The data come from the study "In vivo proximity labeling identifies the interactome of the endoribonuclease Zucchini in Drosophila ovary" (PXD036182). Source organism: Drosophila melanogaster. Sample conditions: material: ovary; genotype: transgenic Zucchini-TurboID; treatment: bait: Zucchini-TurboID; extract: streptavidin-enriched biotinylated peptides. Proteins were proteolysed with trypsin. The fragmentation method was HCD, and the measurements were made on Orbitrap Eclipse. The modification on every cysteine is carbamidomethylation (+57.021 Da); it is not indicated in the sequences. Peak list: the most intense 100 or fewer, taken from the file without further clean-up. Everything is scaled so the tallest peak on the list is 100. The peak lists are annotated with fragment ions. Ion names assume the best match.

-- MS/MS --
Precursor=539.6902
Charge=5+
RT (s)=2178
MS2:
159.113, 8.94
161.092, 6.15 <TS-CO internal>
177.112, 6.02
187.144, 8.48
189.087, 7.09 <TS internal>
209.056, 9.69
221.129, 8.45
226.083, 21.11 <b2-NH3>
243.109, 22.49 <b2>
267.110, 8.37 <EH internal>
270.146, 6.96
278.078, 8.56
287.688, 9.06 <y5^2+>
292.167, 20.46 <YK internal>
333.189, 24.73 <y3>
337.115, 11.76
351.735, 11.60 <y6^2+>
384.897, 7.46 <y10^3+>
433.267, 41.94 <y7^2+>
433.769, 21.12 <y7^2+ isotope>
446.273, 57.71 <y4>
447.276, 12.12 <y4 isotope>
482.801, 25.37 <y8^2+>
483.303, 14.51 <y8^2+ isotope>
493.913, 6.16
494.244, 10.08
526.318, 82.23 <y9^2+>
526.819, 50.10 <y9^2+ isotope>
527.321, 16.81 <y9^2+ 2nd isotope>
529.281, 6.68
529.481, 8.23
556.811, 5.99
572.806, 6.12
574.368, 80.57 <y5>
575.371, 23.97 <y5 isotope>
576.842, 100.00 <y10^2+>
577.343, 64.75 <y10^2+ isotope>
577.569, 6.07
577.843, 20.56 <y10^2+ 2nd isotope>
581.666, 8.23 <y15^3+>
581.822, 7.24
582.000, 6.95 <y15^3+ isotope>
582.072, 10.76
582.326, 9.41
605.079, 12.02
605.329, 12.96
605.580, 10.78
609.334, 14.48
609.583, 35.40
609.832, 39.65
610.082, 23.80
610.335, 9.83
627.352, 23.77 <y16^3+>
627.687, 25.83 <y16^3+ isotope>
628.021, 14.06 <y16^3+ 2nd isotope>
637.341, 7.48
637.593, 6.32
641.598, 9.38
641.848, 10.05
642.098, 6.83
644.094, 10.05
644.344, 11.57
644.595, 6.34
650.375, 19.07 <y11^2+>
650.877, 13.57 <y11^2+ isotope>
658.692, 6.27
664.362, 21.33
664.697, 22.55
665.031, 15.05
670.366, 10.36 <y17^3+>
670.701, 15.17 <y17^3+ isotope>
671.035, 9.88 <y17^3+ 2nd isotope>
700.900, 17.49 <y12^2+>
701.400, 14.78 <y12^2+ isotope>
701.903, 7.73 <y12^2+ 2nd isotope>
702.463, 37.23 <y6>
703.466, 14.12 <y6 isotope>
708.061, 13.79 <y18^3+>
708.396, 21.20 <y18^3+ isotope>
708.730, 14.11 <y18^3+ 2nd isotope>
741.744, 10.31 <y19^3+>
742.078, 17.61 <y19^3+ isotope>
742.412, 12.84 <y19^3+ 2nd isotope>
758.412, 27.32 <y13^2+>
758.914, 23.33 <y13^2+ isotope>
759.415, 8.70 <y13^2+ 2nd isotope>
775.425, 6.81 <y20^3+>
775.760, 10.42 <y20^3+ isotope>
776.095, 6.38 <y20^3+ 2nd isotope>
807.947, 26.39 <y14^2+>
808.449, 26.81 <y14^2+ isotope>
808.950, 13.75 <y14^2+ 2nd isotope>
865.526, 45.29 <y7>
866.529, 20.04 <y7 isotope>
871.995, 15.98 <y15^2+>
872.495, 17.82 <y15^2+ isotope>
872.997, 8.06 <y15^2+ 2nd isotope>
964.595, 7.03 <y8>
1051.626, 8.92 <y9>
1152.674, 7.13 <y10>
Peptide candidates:
- NQQTTIEHKVDTFTSVYKKLTGR (0.99)
Mods: none; Precursor mass error: +0.3 ppm; Share of listed intensity explained: 76%; Source protein: Small ribosomal subunit protein eS7 (RpS7, Q9VA91); Organism: Drosophila melanogaster; Residues the ladder does not order: N1-Q2, T21-R23